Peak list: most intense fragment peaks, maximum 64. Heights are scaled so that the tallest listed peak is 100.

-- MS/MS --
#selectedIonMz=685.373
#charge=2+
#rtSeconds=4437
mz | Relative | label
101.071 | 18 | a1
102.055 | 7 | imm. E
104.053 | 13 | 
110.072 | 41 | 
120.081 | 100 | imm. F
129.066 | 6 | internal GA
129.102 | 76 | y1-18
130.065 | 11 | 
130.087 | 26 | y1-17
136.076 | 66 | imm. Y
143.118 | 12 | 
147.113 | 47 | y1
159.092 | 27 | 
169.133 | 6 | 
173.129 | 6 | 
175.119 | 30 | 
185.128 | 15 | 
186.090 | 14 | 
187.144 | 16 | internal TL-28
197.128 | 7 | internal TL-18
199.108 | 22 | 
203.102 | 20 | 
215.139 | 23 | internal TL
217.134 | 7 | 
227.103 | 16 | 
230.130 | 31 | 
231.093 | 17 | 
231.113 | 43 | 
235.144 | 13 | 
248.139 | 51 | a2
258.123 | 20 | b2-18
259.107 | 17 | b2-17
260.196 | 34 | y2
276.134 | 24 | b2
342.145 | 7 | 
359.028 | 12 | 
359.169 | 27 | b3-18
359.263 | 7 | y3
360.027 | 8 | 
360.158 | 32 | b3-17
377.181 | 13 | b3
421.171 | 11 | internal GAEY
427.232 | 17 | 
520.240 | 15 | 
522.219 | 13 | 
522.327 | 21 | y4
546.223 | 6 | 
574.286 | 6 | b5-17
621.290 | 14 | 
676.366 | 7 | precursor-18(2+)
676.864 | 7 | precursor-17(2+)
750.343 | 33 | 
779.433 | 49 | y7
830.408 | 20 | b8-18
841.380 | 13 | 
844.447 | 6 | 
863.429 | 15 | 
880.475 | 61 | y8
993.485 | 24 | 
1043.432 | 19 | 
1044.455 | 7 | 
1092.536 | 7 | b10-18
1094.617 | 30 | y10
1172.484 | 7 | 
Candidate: QFTLTGAEYVLK
Probability correct: 99%
Elemental formula: C64H100N14O19
Theoretical neutral mass: 1368.7289 Da
Matched intensity: 60%
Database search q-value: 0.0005
From protein: Peptidase A1 domain-containing protein (DPMN_011432, A0A9D4S1U7)
Organism: Dreissena polymorpha
Precursor neutral mass: 1368.731 Da

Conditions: The sample is from Dreissena polymorpha. The study looks for immune proteins of the zebra mussel Dreissena polymorpha by exposing pooled hemolymph ex vivo for 4 h to the protozoan Cryptosporidium parvum or to RNA poly I:C (a virus mimic), against unexposed controls. Hemocytes and plasma were analysed separately by label-free shotgun proteomics, with five replicates per condition and compartment. Digest: trypsin. The data come from Q Exactive HF.